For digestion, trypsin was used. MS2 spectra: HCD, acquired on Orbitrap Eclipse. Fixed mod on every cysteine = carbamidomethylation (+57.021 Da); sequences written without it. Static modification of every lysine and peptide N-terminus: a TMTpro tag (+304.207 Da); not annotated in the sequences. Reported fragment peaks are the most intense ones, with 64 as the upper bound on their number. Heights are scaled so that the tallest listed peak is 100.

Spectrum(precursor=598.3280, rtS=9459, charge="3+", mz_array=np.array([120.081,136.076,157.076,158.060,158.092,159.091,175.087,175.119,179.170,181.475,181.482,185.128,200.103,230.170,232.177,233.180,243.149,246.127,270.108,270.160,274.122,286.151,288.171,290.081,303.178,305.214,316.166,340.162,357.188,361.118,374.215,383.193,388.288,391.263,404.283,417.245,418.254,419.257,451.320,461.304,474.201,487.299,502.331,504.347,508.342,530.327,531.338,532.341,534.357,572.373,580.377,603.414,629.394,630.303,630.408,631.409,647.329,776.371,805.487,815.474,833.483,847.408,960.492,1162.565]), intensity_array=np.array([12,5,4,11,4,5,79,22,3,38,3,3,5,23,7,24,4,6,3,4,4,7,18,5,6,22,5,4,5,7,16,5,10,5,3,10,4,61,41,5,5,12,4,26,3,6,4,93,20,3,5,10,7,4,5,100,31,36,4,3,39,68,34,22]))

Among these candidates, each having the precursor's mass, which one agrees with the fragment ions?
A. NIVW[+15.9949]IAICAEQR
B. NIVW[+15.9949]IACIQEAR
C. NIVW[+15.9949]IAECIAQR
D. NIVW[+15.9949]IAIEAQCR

Option C. Count of matched b and y ions: 10 for A, 9 for B, 13 for C and 9 for D.

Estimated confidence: fairly confident
Explained peaks: y1 +R 175.119, y2 +Q 303.178, y3 +A 374.215, y4 +I 487.299, y5 +C 647.329, y6 +E 776.371, y7 +A 847.408, y8 +I 960.492, y9 +W[+15.9949] 1162.565, b1 +N 419.257, b2 +I 532.341, b3 +V 631.409, b4 +W[+15.9949] 833.483, y1-NH3 158.092, y2-NH3 286.151, y3-NH3 357.188, y5-NH3 630.303, b4-H2O 815.474, a1 391.263, a2 504.347, a3 603.414, a4 805.487, int. IA 185.128, int. AQ 200.103, int. CI-CO 246.127, int. CI 274.122, int. W[+15.9949]I-CO 288.171, int. EC 290.081, int. W[+15.9949]I 316.166, int. AEC 361.118, int. IAEC 474.201, imm(W) 159.091, intact tag 305.214